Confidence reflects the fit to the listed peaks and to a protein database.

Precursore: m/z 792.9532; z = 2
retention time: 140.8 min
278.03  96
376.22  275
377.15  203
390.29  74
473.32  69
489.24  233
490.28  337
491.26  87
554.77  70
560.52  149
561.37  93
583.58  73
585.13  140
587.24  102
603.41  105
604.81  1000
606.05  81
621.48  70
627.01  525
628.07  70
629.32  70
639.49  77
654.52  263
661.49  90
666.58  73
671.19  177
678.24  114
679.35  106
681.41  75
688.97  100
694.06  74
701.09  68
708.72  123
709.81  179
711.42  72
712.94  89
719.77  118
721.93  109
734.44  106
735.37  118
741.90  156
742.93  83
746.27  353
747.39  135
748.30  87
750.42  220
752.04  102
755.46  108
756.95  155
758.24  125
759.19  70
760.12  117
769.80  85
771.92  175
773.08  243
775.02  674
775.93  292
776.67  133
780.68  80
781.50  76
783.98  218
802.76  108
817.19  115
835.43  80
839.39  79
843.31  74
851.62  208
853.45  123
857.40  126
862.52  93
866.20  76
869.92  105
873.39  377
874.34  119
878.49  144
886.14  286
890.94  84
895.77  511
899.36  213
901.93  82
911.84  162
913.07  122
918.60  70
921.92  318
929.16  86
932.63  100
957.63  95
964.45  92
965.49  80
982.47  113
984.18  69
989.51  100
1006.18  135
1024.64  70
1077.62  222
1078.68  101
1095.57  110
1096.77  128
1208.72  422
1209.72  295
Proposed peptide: YNVPFLTFINK[+229.1629]
Probability: 0.99
Mods: a TMT 6/10/11-plex tag on K11; Elemental formula: C75[13C]4H118N15[15N]O18; Monoisotopic mass: 1583.8915 Da; Mass error: +0.2 ppm; Matched intensity: 30%; Backbone bonds with an ion: 8 of 10; Protein: Elongation factor G, mitochondrial (GFM1, Q96RP9); Position in protein: 165-175; Protein's organism: Homo sapiens; Residues the ladder does not order: P4-L6
Peak labels: 278.03: b2; 376.22: y1; 377.15: b3; 473.32: y2-NH3; 490.28: y2; 491.26: y2 iso1; 603.41: y3; 604.81: y8^2; 654.52: y9^2; 711.42: y10^2; 734.44: b6; 750.42: y4; 783.98: precursor-H2O^2; 835.43: b7; 851.62: y5; 964.45: b8-H2O or y6; 982.47: b8; 1077.62: b9-H2O; 1078.68: b9-H2O iso1; 1095.57: b9; 1208.72: y8; 1209.72: y8 iso1

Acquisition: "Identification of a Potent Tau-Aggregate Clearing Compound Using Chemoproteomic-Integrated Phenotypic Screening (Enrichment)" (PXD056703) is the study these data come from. Taxonomy: Homo sapiens. Chemoproteomic target identification for a tau-aggregate clearing compound: SH-SY5Y cells were treated with photoaffinity/alkyne probe compounds with or without excess competitor compound, and probe-labelled proteins were enriched and quantified by TMT multiplexing. The study aims to find the protein targets (e.g. ER thioredoxin-domain proteins) that mediate tau aggregate clearance. Digested with trypsin. Tandem mass spectra were obtained on Orbitrap Fusion Lumos by means of CID fragmentation. Fragment m/z values are accurate only to about 0.5.